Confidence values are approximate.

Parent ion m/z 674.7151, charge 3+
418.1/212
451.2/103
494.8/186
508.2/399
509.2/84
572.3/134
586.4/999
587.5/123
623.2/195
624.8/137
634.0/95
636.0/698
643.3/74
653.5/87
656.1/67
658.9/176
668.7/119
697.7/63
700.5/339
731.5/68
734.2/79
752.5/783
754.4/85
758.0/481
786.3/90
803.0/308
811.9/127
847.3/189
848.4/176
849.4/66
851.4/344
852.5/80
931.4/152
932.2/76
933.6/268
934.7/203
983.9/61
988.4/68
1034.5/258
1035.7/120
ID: [iTRAQ8plex]-IPIGYWHVEDGK[iTRAQ8plex] (high)
Error: +1.9 ppm
Backbone bonds with an ion: 9 of 11
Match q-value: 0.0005
Organism: Saccharomyces cerevisiae
Observed mass: 2021.123 Da
Order taken from the database: G4-W6
Peak annotations: 418.1 b1; 451.2 y1; 494.8 y6²⁺; 508.2 y2; 509.2 y2 iso1; 586.4 b7²⁺; 623.2 y3; 636.0 b8²⁺; 668.7 parent-H2O³⁺; 697.7 y9²⁺; 700.5 b9²⁺; 734.2 y4-H2O; 752.5 y4; 754.4 y10²⁺; 758.0 b10²⁺; 786.3 b11²⁺; 803.0 y11²⁺; 851.4 y5; 852.5 y5 iso1; 988.4 y6; 1034.5 b6; 1035.7 b6 iso1

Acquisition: The sample material stems from Saccharomyces cerevisiae. Enzyme used for proteolysis: trypsin. Note that fragmentation was by CID. Expect fragment mass errors of up to 0.5 m/z.